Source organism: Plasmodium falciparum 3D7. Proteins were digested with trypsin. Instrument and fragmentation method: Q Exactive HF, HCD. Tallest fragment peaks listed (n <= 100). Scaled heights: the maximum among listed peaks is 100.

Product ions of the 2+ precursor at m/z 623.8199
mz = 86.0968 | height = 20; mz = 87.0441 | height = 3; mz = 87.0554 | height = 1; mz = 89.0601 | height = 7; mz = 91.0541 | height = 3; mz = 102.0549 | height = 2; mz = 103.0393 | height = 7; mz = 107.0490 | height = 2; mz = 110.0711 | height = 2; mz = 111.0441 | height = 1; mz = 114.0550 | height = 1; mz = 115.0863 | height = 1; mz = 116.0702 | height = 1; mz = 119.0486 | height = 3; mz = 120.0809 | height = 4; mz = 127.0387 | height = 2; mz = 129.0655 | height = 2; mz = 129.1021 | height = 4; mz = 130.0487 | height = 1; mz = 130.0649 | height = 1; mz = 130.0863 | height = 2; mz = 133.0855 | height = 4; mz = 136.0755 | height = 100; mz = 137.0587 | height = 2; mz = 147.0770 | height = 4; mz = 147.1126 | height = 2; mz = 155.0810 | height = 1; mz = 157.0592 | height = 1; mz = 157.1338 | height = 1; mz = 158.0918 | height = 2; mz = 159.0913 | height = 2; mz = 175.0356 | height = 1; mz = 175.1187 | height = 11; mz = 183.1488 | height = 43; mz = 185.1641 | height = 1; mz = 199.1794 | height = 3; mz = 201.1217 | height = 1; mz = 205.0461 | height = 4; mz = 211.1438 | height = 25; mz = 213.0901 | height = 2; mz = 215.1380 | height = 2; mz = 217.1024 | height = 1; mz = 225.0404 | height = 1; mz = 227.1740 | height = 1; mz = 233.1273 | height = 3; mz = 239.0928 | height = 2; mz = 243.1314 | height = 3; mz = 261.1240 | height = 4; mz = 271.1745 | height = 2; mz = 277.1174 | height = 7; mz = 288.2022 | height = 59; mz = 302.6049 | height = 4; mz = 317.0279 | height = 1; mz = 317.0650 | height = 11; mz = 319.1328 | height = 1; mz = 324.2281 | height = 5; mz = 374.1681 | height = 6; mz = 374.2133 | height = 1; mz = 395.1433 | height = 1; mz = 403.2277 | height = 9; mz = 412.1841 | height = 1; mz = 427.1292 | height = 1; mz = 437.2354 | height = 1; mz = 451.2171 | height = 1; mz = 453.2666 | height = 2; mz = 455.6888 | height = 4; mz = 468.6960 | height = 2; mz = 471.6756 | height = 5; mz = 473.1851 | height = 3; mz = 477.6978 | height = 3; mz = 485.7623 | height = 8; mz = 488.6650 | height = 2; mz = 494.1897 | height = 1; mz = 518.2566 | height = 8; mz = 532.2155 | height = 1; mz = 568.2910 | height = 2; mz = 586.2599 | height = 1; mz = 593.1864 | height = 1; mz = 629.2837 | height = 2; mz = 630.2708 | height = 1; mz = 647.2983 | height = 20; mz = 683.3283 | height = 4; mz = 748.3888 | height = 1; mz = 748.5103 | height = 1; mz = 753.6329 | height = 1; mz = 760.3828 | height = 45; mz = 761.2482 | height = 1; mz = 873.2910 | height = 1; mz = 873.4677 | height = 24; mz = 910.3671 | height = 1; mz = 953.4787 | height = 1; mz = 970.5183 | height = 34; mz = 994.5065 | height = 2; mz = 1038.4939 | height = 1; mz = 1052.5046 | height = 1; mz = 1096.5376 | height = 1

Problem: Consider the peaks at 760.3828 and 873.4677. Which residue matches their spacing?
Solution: Here the gap is 113.0849, a match for leucine or isoleucine (L/I) with its residue mass of 113.0841.

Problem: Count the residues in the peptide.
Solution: Its length is 10 residues.

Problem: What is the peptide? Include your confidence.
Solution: [Acetyl]-AYPLLEDDLR (very strong, 99%)

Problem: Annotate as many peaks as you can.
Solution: 86.0968: L/I immonium | 102.0549: E immonium | 114.0550: b1 | 136.0755: Y immonium | 158.0918: y1-NH3 | 175.1187: y1 | 183.1488: internal PL-CO | 199.1794: internal LL-CO | 211.1438: internal PL | 215.1380: internal LE-CO | 227.1740: internal LL | 233.1273: internal YP-CO | 243.1314: internal LE | 261.1240: internal YP | 271.1745: y2-NH3 | 277.1174: b2 | 288.2022: y2 | 324.2281: internal PLL | 374.1681: b3 | 403.2277: y3 | 437.2354: y7^2 | 453.2666: internal PLLE | 473.1851: internal LEDD | 485.7623: y8^2 | 518.2566: y4 | 629.2837: y5-H2O | 630.2708: y5-NH3 | 647.2983: y5 | 760.3828: y6 | 873.4677: y7 | 970.5183: y8